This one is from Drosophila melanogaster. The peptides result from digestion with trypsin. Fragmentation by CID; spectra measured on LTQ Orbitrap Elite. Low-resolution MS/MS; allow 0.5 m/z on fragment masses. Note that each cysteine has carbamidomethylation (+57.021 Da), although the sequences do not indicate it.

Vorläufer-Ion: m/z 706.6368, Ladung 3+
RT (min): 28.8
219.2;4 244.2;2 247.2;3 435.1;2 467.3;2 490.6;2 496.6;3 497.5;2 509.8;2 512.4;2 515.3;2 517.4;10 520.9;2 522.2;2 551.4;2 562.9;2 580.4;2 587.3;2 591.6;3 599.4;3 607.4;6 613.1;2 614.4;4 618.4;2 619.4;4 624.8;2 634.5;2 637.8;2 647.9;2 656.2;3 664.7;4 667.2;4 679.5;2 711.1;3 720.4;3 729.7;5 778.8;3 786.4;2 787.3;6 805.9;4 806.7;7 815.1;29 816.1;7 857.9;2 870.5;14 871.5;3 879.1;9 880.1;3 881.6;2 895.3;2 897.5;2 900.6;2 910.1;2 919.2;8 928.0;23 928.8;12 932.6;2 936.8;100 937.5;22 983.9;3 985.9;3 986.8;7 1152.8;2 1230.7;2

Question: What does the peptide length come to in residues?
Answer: Residue count: 20.

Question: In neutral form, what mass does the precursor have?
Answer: With 1.00728 as the proton mass, (m/z − 1.00728) × 3 = 2116.889 Da.

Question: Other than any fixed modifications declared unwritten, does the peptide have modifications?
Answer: None to report.

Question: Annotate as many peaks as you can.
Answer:
ion	m/z
y5	517.4
y6 +F	664.7
y9 +GPN	932.6
y12²⁺ +HGS	607.4
y16²⁺	815.1
y17²⁺ +Q	879.1
y18²⁺ +D	936.8
b2 +FV	247.2

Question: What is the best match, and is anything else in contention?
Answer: FVDQGDQDHGSGPNFGNGNR (prob. 99%)

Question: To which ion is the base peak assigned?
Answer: The signal at m/z 936.8 is annotated y18²⁺: the last 18 residues (DQGDQDHGSGPNFGNGNR), charge 2+.

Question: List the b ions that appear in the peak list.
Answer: b2.

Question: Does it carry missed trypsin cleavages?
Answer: Zero missed sites.

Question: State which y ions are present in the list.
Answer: y5, y6, y9, y12, y16, y17 and y18.